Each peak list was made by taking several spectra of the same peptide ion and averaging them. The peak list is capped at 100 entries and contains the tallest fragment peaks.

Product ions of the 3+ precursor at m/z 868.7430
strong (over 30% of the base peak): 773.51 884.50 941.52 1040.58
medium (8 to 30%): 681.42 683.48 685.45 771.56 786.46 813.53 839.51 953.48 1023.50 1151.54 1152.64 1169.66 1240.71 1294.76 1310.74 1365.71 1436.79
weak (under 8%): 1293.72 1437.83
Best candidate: RAEEAQQAGPNAAAAQSNGTGYQASR, probability 90%
Modifications: none
Molecular formula: C104H166N38O41
Calculated monoisotopic mass: 2603.2073 Da
Stretches of unproven order: R1-Q6, P10-A13, G19-T20, G21-R26
Fragment matches: {"y10": 1040.58, "b8": 884.50, "b9": 941.52, "y9": 953.48, "y8": 839.51, "b7": 813.53, "y6": 681.42, "y13": 1310.74, "b6": 685.45, "b13": 1294.76, "y11-NH3": 1151.54, "b14": 1365.71, "b14^2+": 683.48, "b15": 1436.79, "y10-NH3": 1023.50, "y13-NH3": 1293.72, "b15 iso1": 1437.83}

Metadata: Sample from Zea mays. MS2 fragmentation method: HCD. MS2 resolution: low (0.5 m/z tolerance).